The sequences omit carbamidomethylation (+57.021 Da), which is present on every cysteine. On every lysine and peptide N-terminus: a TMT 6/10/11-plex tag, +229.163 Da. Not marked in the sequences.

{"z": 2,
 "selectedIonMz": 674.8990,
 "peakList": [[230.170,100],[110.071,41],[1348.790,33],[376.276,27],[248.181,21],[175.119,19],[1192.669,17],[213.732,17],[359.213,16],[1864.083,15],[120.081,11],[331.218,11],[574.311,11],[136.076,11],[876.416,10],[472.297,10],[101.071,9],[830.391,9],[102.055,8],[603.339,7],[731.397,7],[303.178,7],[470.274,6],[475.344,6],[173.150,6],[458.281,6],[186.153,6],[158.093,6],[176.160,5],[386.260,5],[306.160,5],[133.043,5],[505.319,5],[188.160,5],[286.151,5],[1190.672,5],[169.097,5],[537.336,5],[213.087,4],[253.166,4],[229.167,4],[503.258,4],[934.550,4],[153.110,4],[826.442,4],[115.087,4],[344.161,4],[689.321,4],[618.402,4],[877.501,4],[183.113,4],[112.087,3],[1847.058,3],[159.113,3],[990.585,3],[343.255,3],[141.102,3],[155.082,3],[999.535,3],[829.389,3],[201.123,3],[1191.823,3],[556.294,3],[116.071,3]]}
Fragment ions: 101.071 -> imm(Q), 102.055 -> imm(E), 230.170 -> tag ion, 331.218 -> a1, 359.213 -> b1, 376.276 -> y1, 472.297 -> b2, 505.319 -> y2, 603.339 -> b3, 618.402 -> y3, 731.397 -> b4, 877.501 -> y5, 990.585 -> y6, 1348.790 -> precursor
Peptide call: ELMQLEK
Confidence: 0.98
Modifications: only the fixed ones
Formula: C54[13C]8H107N11[15N]2O17S
Monoisotopic mass: 1347.7838 Da
Bonds covered: 6 of 6
Taxon: Homo sapiens
Precursor neutral mass: 1347.783 Da

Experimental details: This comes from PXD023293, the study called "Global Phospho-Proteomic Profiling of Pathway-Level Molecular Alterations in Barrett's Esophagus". Source organism: Homo sapiens. The sample: material: esophageal biopsy; multiplexed: Barrett's esophagus, paired adjacent normal and non-Barrett's control biopsies. Digestion of the proteins employed trypsin. Instrument for these spectra: Q Exactive HF-X. The software merged each recognised isotope cluster into one peak at charge 1.